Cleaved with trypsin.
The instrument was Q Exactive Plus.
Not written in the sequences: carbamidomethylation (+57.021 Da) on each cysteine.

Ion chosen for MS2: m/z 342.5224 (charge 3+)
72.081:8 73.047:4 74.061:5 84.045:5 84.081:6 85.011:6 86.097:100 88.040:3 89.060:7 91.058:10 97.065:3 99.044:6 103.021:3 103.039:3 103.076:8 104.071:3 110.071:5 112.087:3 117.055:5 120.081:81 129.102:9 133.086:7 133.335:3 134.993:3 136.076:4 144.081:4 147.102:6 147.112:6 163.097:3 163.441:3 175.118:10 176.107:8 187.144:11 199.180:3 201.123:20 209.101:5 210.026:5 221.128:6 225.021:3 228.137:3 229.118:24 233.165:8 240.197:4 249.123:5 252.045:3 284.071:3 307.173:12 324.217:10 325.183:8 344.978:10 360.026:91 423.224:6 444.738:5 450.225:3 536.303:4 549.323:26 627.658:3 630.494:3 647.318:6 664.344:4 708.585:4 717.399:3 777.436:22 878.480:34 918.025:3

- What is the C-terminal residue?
  R, arginine.

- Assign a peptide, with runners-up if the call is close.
  FTIDAFRR
Confidence in the match: very likely
Other possibilities: none

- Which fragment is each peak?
  86.097 -> Imm-L/I; 120.081 -> Imm-F; 878.480 -> y7; 549.323 -> y4; 229.118 -> internal ID; 777.436 -> y6; 201.123 -> internal ID-28; 175.118 -> y1; 647.318 -> y5-17; 221.128 -> a2; 74.061 -> Imm-T; 249.123 -> b2; 664.344 -> y5; 88.040 -> Imm-D; 112.087 -> Imm-R-17

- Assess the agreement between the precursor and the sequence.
  The expected m/z is 342.5224, making the error 0.0 ppm.

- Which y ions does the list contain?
  y1, y4, y5, y6 and y7.